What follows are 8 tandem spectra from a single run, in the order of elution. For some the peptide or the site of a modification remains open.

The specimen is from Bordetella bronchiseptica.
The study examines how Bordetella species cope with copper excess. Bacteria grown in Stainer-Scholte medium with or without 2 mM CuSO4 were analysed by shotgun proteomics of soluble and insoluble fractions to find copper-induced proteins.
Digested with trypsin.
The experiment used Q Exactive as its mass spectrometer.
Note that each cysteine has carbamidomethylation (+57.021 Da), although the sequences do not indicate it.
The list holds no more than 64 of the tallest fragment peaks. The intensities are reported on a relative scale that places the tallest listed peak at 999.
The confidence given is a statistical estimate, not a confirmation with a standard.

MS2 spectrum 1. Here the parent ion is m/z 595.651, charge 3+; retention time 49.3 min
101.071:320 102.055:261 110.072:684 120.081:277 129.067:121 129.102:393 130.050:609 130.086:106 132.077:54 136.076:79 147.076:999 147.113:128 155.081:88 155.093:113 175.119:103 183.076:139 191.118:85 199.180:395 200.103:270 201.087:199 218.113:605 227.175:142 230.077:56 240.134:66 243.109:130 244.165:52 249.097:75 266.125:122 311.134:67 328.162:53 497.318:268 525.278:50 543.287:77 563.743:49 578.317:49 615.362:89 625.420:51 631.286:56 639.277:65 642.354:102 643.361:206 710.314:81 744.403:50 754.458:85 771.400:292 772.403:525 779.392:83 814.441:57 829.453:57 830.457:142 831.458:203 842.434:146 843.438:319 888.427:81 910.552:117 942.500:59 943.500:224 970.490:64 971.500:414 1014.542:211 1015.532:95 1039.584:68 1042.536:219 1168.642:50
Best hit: ILNQM(+15.99)EEGVEKPRPK as its M+1 isotope (0.90)
Theoretical neutral mass: 1782.9298 Da | Bond coverage: 9 of 14 | Protein: Transcription termination/antitermination protein NusG (nusG, A0ABR4RGF2) | Position in protein: 107-121 | Protein's organism: Bordetella bronchiseptica | Neutral mass: 1783.931 Da (M+1 peak)
Ion assignments: 199.180 is a2+, 129.102 is y1-H2O+, 101.071 is imm Q, 497.318 is y4+, 102.055 is imm E, 227.175 is b2+, 147.113 is y1+, 910.552 is y8+, 130.086 is y1-NH3+, 754.458 is y6+, 779.392 is y13++, 1039.584 is y9+, 244.165 is y2+, 625.420 is y5+, 1168.642 is y10+

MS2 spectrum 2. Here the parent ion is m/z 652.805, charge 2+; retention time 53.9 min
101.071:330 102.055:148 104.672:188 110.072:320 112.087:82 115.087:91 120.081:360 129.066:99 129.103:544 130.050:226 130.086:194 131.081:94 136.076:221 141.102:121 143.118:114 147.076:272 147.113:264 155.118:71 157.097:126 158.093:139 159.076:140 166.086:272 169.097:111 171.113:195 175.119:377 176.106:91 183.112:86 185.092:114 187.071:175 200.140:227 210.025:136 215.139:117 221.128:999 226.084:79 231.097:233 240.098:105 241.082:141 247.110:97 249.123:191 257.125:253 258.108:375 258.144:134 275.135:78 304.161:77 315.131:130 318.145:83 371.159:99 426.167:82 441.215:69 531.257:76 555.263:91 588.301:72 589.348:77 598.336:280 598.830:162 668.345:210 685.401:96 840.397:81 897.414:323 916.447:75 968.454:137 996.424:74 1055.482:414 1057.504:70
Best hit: TFSAGGDLNHER as its M+1 isotope (0.99)
Theoretical neutral mass: 1302.5953 Da | Bond coverage: 8 of 11 | Protein: Enoyl-CoA hydratase/isomerase family protein (L490_4588, A0ABR4RKH9) | Position in protein: 66-77 | Protein's organism: Bordetella bronchiseptica | Neutral mass: 1303.595 Da (M+1 peak)
Ion assignments: 221.128 is a2+, 1055.482 is y10+, 175.119 is y1+, 120.081 is imm F, 897.414 is y8+, 110.072 is imm H, 668.345 is y5+, 249.123 is b2+, 102.055 is imm E, 158.093 is y1-NH3+, 968.454 is y9+, 555.263 is y4+, 318.145 is b3-H2O+, 112.087 is imm R-NH3, 840.397 is y7+, 304.161 is y2+

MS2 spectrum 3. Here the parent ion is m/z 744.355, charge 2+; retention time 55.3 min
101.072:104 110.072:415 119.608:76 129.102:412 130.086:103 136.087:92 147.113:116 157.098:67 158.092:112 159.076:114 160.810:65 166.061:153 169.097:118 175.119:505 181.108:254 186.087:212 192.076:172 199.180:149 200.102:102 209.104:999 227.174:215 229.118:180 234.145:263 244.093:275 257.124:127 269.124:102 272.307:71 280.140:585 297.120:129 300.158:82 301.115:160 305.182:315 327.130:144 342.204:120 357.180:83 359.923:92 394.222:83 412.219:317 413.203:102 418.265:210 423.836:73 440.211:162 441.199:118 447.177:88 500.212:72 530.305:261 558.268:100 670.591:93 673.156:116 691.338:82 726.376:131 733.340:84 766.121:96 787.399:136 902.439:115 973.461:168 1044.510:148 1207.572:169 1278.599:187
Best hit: AHAYAADAADAGQVR as its M+1 isotope (0.99)
Theoretical neutral mass: 1485.6961 Da | Bond coverage: 8 of 14 | Protein: KR domain protein (L490_3963, A0ABR4RB85) | Position in protein: 62-76 | Protein's organism: Bordetella bronchiseptica | Neutral mass: 1486.695 Da (M+1 peak)
Ion assignments: 209.104 is b2+, 280.140 is b3+, 175.119 is y1+, 110.072 is imm H, 244.093 is internal DAG, 530.305 is y5+, 181.108 is a2+, 1278.599 is y13+, 1207.572 is y12+, 973.461 is y10+, 1044.510 is y11+, 787.399 is y8+, 257.124 is internal AGQ, 902.439 is y9+, 158.092 is y1-NH3+, 101.072 is imm Q

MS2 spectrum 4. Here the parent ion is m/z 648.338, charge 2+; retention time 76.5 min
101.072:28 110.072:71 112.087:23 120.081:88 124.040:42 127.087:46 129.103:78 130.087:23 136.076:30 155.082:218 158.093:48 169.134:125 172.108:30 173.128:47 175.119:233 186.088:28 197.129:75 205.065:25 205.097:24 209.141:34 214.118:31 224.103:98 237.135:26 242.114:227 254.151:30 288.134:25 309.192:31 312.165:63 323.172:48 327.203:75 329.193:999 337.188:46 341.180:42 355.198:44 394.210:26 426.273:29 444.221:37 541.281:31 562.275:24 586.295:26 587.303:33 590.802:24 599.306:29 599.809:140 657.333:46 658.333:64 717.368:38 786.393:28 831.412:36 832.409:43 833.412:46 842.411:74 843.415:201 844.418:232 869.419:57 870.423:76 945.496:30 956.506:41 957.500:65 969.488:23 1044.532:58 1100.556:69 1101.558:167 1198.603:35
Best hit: unidentified
Neutral mass: 1294.661 Da

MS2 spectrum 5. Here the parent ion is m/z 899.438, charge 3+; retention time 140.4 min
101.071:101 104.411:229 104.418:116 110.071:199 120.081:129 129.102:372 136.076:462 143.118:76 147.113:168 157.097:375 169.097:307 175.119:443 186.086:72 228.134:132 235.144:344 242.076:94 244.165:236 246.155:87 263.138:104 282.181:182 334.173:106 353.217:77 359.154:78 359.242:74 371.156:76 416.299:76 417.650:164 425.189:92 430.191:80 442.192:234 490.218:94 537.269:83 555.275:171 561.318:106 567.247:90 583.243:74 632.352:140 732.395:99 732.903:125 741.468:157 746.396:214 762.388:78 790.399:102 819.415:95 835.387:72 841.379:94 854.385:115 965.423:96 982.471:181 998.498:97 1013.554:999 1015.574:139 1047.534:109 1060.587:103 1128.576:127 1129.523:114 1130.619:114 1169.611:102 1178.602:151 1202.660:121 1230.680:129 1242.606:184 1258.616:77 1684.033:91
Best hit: VGSDGGQVQWTHGKEDPGLNAAMLAR as its M+2 isotope (0.90)
Theoretical neutral mass: 2693.2980 Da | Bond coverage: 12 of 25 | Protein: NlpB/DapX lipoprotein domain protein (L490_1485, A0ABR4RCK1) | Position in protein: 206-231 | Protein's organism: Bordetella bronchiseptica | Neutral mass: 2695.292 Da (M+2 peak)
Ion assignments: 1013.554 is y10+, 175.119 is y1+, 157.097 is b2+, 129.102 is a2+, 746.396 is y7+, 110.071 is imm H, 632.352 is y6+, 1128.576 is y11+, 1047.534 is y19++, 561.318 is y5+, 790.399 is y15++, 101.071 is imm Q, 841.379 is b16++, 425.189 is internal WTH, 246.155 is y2+, 430.191 is internal GKED, 359.154 is b4+, 583.243 is b7-H2O+, 359.242 is y3+

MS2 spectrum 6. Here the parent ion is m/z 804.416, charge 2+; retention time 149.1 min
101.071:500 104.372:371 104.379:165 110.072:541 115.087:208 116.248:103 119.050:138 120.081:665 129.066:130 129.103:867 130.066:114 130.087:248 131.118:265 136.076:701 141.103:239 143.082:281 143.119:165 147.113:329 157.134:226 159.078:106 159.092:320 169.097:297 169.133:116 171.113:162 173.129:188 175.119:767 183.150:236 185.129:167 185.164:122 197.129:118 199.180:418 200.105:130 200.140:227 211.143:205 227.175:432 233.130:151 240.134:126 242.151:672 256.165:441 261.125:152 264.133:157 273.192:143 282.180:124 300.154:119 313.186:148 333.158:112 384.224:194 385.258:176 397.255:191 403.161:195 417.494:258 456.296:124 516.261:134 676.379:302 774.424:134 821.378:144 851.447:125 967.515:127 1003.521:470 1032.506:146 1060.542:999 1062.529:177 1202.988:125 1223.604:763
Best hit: AALQYGPTEGYAPLR as its M+1 isotope (0.99)
Theoretical neutral mass: 1605.8151 Da | Bond coverage: 9 of 14 | Protein: Aminotransferase, class I/II (L490_4954, A0ABR4RG70) | Position in protein: 77-91 | Protein's organism: Bordetella bronchiseptica | Neutral mass: 1606.817 Da (M+1 peak)
Ion assignments: 1060.542 is y10+, 175.119 is y1+, 1223.604 is y11+, 136.076 is imm Y, 101.071 is imm Q, 1003.521 is y9+, 256.165 is b3+, 676.379 is y6+, 143.082 is b2+, 115.087 is a2+, 384.224 is b4+, 385.258 is y3+, 313.186 is internal ALQ, 456.296 is y4+, 282.180 is internal APL

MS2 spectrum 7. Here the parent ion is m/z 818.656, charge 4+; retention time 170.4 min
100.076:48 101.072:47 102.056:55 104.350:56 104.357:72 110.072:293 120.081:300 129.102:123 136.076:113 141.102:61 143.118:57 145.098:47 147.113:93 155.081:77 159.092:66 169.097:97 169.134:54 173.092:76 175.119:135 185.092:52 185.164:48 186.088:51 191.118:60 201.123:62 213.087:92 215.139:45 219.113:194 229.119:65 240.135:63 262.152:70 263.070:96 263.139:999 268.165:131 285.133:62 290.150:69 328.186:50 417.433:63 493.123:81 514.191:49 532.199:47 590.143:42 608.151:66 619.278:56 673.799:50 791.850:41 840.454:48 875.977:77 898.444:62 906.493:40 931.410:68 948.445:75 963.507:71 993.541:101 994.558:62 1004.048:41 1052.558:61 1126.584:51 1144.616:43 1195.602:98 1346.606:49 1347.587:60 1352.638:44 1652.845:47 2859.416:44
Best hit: APAQRPAAAPQRPAPQAAPAANLADM(+15.99)DDDIPF as its M+1 isotope (0.60); none of these (0.40)
Neutral mass: 3270.595 Da (M+1 peak)
Ion assignments: 263.139 is y2+, 120.081 is imm F, 169.097 is b2+, 493.123 is internal DM(+15.99)DD, 875.977 is b18++, 240.135 is b3+, 1052.558 is b22++, 141.102 is a2+, 840.454 is b17++, 101.072 is imm Q, 1144.616 is b24++

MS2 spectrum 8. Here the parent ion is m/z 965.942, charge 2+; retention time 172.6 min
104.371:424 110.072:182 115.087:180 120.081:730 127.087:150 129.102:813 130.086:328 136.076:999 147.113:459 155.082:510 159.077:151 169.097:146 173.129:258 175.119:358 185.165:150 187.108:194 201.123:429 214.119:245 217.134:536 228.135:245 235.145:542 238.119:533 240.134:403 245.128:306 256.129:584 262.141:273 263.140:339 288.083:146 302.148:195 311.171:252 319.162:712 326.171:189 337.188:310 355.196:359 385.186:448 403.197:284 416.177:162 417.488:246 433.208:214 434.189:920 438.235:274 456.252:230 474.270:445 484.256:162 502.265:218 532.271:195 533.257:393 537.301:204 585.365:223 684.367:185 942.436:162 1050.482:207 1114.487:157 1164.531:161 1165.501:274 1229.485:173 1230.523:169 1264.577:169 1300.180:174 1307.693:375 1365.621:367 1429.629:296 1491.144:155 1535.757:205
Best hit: FPGTVTVDGDYM(+15.99)VVN(+0.98)GDK (0.98)
Theoretical neutral mass: 1929.8666 Da | Bond coverage: 12 of 17 | Protein: Glyceraldehyde-3-phosphate dehydrogenase (gap, A0ABR4R983) | Position in protein: 57-74 | Protein's organism: Bordetella bronchiseptica | Neutral mass: 1929.869 Da
Ion assignments: 136.076 is imm Y, 434.189 is y4+, 129.102 is y1-H2O+, 120.081 is imm F, 319.162 is y3+, 256.129 is internal PGT, 217.134 is a2+, 238.119 is internal PGT-H2O, 147.113 is y1+, 385.186 is b4-H2O+, 474.270 is a5+, 533.257 is y5+, 1365.621 is y13-CH4SO+, 355.196 is internal PGTV, 130.086 is y1-NH3+, 245.128 is b2+, 1429.629 is y13+, 403.197 is b4+, 1165.501 is y11-CH4SO+, 262.141 is y2+, 502.265 is b5+, 302.148 is b3+, 684.367 is b7-H2O+, 1229.485 is y11+, 1264.577 is y12-CH4SO+, 416.177 is y4-H2O+, 484.256 is b5-H2O+, 942.436 is y8+, 1114.487 is y10+, 288.083 is internal DGD